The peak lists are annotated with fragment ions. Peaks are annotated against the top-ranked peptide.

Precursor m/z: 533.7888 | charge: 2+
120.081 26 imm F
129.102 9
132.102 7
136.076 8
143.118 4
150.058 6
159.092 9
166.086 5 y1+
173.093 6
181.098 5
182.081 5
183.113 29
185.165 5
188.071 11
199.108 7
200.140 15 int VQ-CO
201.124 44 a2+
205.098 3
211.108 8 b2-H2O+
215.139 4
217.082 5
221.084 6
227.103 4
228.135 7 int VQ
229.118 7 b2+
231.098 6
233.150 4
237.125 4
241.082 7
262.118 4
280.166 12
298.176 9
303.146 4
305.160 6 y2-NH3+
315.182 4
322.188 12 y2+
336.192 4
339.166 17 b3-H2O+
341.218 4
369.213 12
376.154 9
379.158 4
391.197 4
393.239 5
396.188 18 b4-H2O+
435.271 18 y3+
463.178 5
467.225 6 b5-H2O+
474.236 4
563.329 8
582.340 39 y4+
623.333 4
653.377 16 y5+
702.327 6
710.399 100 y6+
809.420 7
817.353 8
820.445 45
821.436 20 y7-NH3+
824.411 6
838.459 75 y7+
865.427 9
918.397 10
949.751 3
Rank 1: EVQGAFLRF
Confidence: 99%
Modifications: none
Chemical formula: C50H75N13O13
Precursor mass error: +2.2 ppm
Bond coverage: 7 of 8
Taxon: Homo sapiens

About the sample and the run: Species: Homo sapiens. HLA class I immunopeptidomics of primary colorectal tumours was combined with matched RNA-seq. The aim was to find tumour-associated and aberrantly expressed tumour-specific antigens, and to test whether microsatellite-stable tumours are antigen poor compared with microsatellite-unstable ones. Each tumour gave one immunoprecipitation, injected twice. Recorded for this sample: material: primary tumor tissue (large intestine); clinical group: colorectal adenocarcinoma; extract: HLA class I peptides (W6/32 immunoprecipitation). These peptides were analyzed without prior protease digestion. Spectra from Orbitrap Ascend.